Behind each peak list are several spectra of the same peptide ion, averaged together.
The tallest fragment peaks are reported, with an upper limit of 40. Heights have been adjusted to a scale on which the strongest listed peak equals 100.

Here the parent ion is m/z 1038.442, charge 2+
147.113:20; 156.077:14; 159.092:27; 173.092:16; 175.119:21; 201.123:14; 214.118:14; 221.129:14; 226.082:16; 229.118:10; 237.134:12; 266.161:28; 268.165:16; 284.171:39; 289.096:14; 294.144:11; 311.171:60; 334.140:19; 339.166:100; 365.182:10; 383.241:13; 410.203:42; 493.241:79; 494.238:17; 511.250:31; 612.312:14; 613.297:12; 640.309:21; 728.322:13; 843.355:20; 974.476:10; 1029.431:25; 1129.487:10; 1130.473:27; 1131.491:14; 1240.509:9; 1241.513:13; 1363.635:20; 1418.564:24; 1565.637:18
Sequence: Q(pyro)NLATFC(cam)QTWDDDN(deam)VHK, secure
PTMs: cyclisation to pyroglutamate on Q1, carbamidomethylation on C7 and deamidation on N14 | Chemical formula: C89H126N24O32S | Bond coverage: 13 of 16 | Order not fixed by the main ion series: Q1-N2, C7-Q8, D13-N14
Fragment matches:
147.113:20 y(1); 156.077:14 ?; 159.092:27 imm(W); 173.092:16 AT internal; 175.119:21 ?; 201.123:14 ?; 214.118:14 ?; 221.129:14 ?; 226.082:16 b(2); 229.118:10 ?; 237.134:12 VH internal; 266.161:28 y(2)-H2O; 268.165:16 ?; 284.171:39 y(2); 289.096:14 C(cam)Q internal; 294.144:11 ?; 311.171:60 a(3); 334.140:19 ?; 339.166:100 b(3); 365.182:10 ?; 383.241:13 y(3); 410.203:42 b(4); 493.241:79 b(5)-H2O; 494.238:17 b(5)-H2O isotope; 511.250:31 b(5); 612.312:14 ?; 613.297:12 y(5); 640.309:21 b(6)-H2O; 728.322:13 y(6); 843.355:20 y(7); 974.476:10 ?; 1029.431:25 y(8); 1129.487:10 ?; 1130.473:27 y(9); 1131.491:14 y(9) isotope; 1240.509:9 y(10)-H2O; 1241.513:13 y(10)-NH3; 1363.635:20 ?; 1418.564:24 y(11); 1565.637:18 y(12)

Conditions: The material is from Escherichia coli. The data were collected using HCD fragmentation.